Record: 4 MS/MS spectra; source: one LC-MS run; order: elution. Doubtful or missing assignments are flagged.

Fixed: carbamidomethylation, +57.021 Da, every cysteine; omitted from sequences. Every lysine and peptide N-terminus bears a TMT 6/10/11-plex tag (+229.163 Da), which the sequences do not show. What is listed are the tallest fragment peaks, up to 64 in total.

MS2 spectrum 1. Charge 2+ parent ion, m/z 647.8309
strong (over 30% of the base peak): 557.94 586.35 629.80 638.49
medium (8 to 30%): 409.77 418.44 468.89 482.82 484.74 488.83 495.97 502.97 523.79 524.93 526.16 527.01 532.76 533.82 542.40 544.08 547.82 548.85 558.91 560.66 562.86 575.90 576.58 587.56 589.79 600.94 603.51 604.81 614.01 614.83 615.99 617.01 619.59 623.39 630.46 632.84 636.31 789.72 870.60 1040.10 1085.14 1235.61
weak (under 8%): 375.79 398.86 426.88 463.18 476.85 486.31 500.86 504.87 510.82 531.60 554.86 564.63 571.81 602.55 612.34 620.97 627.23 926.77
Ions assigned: none made
Top candidate: unidentified

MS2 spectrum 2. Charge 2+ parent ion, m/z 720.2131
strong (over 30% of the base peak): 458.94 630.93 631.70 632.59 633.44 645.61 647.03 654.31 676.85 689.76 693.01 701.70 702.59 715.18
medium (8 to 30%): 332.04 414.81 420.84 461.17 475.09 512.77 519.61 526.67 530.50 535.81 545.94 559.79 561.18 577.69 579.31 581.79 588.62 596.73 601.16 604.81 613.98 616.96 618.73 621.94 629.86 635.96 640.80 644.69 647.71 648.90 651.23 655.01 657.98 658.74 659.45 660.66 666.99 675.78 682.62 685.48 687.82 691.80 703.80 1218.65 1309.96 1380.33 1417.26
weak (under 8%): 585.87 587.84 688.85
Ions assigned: none made
Top candidate: no confident match

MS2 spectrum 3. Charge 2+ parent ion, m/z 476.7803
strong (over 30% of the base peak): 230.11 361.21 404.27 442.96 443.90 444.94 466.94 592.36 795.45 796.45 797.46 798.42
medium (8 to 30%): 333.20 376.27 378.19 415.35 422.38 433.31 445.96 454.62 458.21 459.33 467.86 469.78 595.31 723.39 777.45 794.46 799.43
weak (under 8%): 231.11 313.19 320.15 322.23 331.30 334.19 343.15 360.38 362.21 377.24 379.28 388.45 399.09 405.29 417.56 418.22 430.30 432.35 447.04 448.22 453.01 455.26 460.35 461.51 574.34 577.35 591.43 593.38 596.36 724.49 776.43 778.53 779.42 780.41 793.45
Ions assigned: none made
Top candidate: none found

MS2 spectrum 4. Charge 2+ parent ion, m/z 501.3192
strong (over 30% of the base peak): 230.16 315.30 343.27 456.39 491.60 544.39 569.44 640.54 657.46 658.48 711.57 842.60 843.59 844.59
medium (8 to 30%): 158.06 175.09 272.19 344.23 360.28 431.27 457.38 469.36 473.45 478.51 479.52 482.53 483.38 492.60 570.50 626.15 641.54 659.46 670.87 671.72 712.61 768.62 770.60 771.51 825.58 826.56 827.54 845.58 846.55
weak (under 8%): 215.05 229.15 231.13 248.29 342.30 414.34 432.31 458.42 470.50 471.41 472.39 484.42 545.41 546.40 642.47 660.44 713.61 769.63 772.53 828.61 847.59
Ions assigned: 657.46 (b4); 343.27 (b1); 456.39 (b2); 658.48 (b4+i); 315.30 (a1); 770.60 (b5); 457.38 (b2+i); 659.46 (y6); 175.09 (y1); 771.51 (b5+i); 414.34 (y4-H2O); 660.44 (y6+i)
Top candidate: LINSLGR, 90%
PTMs: only the fixed ones
Bonds covered: 5 of 6

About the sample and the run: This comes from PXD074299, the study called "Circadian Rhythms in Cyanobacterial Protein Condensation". The specimen is from Synechococcus elongatus PCC 7942 = FACHB-805. Experimental condition: strain: PCC 7942; time: dusk; extract: insoluble pellet fraction. Peptides were generated by digestion with trypsin. Instrument used: Orbitrap Fusion Lumos. Fragmentation used: CID. The fragment scans are low resolution (about ±0.5 m/z).